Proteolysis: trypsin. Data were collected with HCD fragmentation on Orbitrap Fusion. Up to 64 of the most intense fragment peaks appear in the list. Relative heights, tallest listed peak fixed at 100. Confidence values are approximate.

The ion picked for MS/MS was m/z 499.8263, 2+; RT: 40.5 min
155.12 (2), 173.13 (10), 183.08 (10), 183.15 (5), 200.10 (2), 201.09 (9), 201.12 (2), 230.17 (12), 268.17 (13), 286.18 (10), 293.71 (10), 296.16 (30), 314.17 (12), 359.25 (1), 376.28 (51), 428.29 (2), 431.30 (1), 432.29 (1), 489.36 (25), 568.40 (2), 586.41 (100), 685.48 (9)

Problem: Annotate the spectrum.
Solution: 376.28 [y1+] | 489.36 [y2+] | 586.41 [y3+] | 685.48 [y4+] | 201.09 [b2+] | 314.17 [b3+] | 359.25 [y1-NH3+] | 568.40 [y3-H2O+] | 183.08 [b2-H2O+] | 296.16 [b3-H2O+] | 286.18 [a3+] | 173.13 [int. SI-CO] | 201.12 [int. SI] | 230.17 [whole tag]

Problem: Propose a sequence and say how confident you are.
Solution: (ac)-ASIVPLK(tmt)
Estimated confidence: secure, 99%

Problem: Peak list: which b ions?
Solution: b2 and b3.